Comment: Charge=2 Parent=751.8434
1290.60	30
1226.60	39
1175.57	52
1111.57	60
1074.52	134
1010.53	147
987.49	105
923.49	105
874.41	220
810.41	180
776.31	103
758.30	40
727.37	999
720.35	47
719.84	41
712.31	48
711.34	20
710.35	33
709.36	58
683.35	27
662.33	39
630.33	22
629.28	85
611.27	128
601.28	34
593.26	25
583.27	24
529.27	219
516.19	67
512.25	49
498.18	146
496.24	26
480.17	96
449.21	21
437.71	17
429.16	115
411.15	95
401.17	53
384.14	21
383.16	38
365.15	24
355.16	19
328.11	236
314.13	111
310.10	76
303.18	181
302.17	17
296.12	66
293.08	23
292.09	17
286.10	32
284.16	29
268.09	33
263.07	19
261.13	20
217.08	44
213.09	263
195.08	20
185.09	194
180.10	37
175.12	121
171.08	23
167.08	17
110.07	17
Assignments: 175.12 = y1, 303.18 = y2, 529.27 = y4, 630.33 = y5, 727.37 = y6, 874.41 = y7, 437.71 = y7^2, 987.49 = y8, 1074.52 = y9, 1175.57 = y10, 1290.60 = y11, 213.09 = b2, 328.11 = b3, 429.16 = b4, 516.19 = b5, 629.28 = b6, 776.31 = b7, 512.25 = y4-NH3, 709.36 = y6-H2O, 710.35 = y6-NH3, 810.41 = y7-CH4SO, 923.49 = y8-CH4SO, 1010.53 = y9-CH4SO, 1111.57 = y10-CH4SO, 1226.60 = y11-CH4SO, 195.08 = b2-H2O, 310.10 = b3-H2O, 411.15 = b4-H2O, 498.18 = b5-H2O, 611.27 = b6-H2O, 712.31 = b7-CH4SO, 758.30 = b7-H2O, 185.09 = a2, 401.17 = a4, 601.28 = a6, 719.84 = precursor-CH4SO^2, 217.08 = int. DT, 261.13 = int. LM[Oxidation], 284.16 = int. TSL-H2O, 296.12 = int. PDT-H2O, 302.17 = int. TSL, 314.13 = int. PDT, 355.16 = int. PEQ, 449.21 = int. TSLM[Oxidation], 720.35 = precursor-CH4SO^2 M+1
Hits:
* DPDTSLM[Oxidation]PTPEQR - 99%
Calculated monoisotopic mass: 1501.6719 Da
Intensity explained: 90%
Bond coverage: 10 of 12
From protein: Fe-S oxidoreductase (COPRO5265_1239, B5Y9U8)
Residues: 285-297
Neutral mass: 1501.672 Da

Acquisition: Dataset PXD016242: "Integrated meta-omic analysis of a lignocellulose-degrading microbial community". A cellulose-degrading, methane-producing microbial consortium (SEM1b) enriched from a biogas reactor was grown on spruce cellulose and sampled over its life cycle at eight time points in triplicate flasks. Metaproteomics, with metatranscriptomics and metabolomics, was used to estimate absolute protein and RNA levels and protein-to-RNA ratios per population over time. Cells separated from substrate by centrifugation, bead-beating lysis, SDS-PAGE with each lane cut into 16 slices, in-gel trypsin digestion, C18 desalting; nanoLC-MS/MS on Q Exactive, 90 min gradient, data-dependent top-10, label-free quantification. Sample details: organism: SEM1b microbial consortium (Ruminiclostridium thermocellum, Coprothermobacter proteolyticus, Methanothermobacter thermautotrophicus and others); material: cells from culture; medium: spruce cellulose medium; time: 23 h. The enzyme used for digestion was trypsin. Fragmentation by HCD; spectra measured on Q Exactive.